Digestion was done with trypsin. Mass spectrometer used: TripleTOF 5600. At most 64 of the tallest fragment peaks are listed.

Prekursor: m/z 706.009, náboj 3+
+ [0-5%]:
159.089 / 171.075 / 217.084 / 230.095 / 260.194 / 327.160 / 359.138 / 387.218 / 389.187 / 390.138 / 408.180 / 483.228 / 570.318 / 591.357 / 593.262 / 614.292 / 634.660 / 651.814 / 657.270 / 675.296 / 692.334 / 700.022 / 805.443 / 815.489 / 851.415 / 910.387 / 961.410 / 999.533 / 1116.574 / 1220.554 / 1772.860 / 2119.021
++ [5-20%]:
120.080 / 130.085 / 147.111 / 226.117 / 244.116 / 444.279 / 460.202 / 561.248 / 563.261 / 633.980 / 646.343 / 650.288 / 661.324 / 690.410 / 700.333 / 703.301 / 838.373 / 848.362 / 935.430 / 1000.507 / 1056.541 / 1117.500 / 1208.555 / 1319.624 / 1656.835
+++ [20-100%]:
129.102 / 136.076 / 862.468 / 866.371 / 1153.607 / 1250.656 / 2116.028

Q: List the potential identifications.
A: TDKDGWYPPGHGDVFPSLK [0.99]

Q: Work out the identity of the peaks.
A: 147.111: y1, 260.194: y2, 444.279: y4, 591.357: y5, 690.410: y6, 805.443: y7, 862.468: y8, 999.533: y9, 1056.541: y10, 1153.607: y11, 1250.656: y12, 1656.835: y15, 217.084: b2, 460.202: b4, 703.301: b6, 866.371: b7, 1117.500: b10, 129.102: y1-H2O, 130.085: y1-NH3, 327.160: b3-H2O, 848.362: b7-H2O, 838.373: a7, 700.333: precursor-NH3^3, 2116.028: precursor, 359.138: internal-DGW, 563.261: internal-PGHGDV, 120.080: immonium F, 136.076: immonium Y

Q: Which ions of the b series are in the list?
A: b2, b4, b6, b7 and b10.

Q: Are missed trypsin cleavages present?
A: Missed after K3; count 1.